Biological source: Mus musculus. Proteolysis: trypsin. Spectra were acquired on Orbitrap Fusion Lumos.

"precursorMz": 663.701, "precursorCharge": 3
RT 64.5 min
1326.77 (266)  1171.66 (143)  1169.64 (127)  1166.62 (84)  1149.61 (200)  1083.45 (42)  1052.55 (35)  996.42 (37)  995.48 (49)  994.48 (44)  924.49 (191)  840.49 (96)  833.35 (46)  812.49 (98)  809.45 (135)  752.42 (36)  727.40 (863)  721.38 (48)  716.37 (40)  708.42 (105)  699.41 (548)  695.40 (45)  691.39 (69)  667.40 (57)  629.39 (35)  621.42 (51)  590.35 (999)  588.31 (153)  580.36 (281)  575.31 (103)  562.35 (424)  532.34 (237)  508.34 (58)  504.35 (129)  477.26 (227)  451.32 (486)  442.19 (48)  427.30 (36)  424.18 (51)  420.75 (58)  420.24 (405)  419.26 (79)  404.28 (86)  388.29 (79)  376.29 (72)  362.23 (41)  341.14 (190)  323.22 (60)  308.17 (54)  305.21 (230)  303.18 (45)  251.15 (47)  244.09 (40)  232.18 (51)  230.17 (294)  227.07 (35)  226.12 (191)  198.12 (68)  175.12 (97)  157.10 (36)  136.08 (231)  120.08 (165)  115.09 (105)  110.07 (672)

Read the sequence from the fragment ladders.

In neutral form, the 3+ precursor at m/z 663.701 has a mass of 1988.081 Da.

From a start of water plus a proton (19.018), the y ions read from the C-terminal end:
y1 451.32: +432.30 = K(+304.21)
y2 580.36: +129.04 = E
y3 708.42: +128.06 = Q
y5 924.49: +216.07 = tentatively D + T, or E + S, order unknown
y6 1052.55: +128.06 = Q
y7 1149.61: +97.06 = P
Subtracting the last y ion from MH+: 839.48 = a gap of unknown composition

Start at 1.007 (a proton) and follow the b series from the N-terminus:
b1 420.24: +419.23 = a gap consistent with D, after taking off the terminal +304.21
b2 477.26: +57.02 = G
b3 590.35: +113.09 = L/I
b4 727.40: +137.05 = H
b5 840.49: +113.09 = L/I

Combined: [419.23 Da]GLHLPQ[216.07 Da]QEK[+304.2071]. These steps give only the mass of each gap. Read L as L or I.

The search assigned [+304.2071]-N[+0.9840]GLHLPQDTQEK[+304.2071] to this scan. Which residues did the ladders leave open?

[+304.2071]-N[+0.9840] weighs 419.234, for the gap of 419.23.
DT weighs 216.075, for the gap of 216.07.
Peptide mass: 1988.082 Da (calculated).

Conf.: confident
Annotation: 110.07 H immonium, 198.12 internal PQ-CO, 226.12 internal PQ, 244.09 internal QD, 251.15 internal LH, 305.21 intact tag, 308.17 internal GLH, 341.14 internal PQD, 420.24 b1, 420.75 b5(2+), 442.19 internal PQDT, 451.32 y1, 477.26 b2, 562.35 a3, 575.31 y7(2+), 580.36 y2, 590.35 b3, 691.39 y3-NH3, 699.41 a4, 708.42 y3, 727.40 b4, 812.49 a5, 840.49 b5, 924.49 y5, 1052.55 y6, 1149.61 y7